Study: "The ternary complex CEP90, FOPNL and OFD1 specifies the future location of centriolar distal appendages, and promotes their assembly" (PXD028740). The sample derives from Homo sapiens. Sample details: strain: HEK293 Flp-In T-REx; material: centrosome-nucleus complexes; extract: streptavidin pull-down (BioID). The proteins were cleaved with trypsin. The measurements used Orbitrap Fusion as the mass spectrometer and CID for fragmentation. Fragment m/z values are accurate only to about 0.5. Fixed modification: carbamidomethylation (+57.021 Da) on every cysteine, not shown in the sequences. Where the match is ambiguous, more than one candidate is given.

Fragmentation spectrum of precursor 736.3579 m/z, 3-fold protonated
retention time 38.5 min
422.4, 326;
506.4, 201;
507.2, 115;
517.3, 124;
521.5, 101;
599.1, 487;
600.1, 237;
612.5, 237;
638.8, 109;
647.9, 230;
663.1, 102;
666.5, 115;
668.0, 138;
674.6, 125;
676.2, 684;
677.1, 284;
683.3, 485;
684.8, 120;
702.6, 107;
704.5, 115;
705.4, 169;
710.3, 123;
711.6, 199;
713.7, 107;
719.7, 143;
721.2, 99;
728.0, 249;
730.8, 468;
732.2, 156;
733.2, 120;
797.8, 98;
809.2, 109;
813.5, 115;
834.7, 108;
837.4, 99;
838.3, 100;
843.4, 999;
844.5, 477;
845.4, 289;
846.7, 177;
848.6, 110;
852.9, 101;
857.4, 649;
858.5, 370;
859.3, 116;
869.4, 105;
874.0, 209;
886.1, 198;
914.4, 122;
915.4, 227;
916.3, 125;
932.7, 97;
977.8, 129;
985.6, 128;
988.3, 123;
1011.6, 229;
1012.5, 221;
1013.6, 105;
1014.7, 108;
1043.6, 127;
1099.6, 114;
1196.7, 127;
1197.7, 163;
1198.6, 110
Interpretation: HHLQPEN(deam)PGPGGAAPSLEQNR, fair, 80%; HHLQ(deam)PENPGPGGAAPSLEQNR, speculative, 15%
Taxon: Homo sapiens
Observed mass: 2206.052 Da
Peak annotations for the leading candidate:
422.4, 326 <y7^2>;
506.4, 201 <b9^2>;
507.2, 115 <n/a>;
517.3, 124 <n/a>;
521.5, 101 <n/a>;
599.1, 487 <y12^2>;
600.1, 237 <n/a>;
612.5, 237 <n/a>;
638.8, 109 <n/a>;
647.9, 230 <n/a>;
663.1, 102 <n/a>;
666.5, 115 <n/a>;
668.0, 138 <n/a>;
674.6, 125 <n/a>;
676.2, 684 <y14^2>;
677.1, 284 <n/a>;
683.3, 485 <b14^2>;
684.8, 120 <n/a>;
702.6, 107 <n/a>;
704.5, 115 <n/a>;
705.4, 169 <n/a>;
710.3, 123 <n/a>;
711.6, 199 <n/a>;
713.7, 107 <n/a>;
719.7, 143 <n/a>;
721.2, 99 <n/a>;
728.0, 249 <n/a>;
730.8, 468 <n/a>;
732.2, 156 <n/a>;
733.2, 120 <n/a>;
797.8, 98 <y16^2>;
809.2, 109 <n/a>;
813.5, 115 <n/a>;
834.7, 108 <n/a>;
837.4, 99 <n/a>;
838.3, 100 <n/a>;
843.4, 999 <y7>;
844.5, 477 <y7 M+1>;
845.4, 289 <n/a>;
846.7, 177 <y17^2>;
848.6, 110 <n/a>;
852.9, 101 <n/a>;
857.4, 649 <b7>;
858.5, 370 <b7 M+1>;
859.3, 116 <n/a>;
869.4, 105 <n/a>;
874.0, 209 <n/a>;
886.1, 198 <n/a>;
914.4, 122 <y8>;
915.4, 227 <n/a>;
916.3, 125 <n/a>;
932.7, 97 <n/a>;
977.8, 129 <n/a>;
985.6, 128 <y9>;
988.3, 123 <n/a>;
1011.6, 229 <b9>;
1012.5, 221 <n/a>;
1013.6, 105 <n/a>;
1014.7, 108 <n/a>;
1043.6, 127 <n/a>;
1099.6, 114 <y11>;
1196.7, 127 <y12>;
1197.7, 163 <n/a>;
1198.6, 110 <n/a>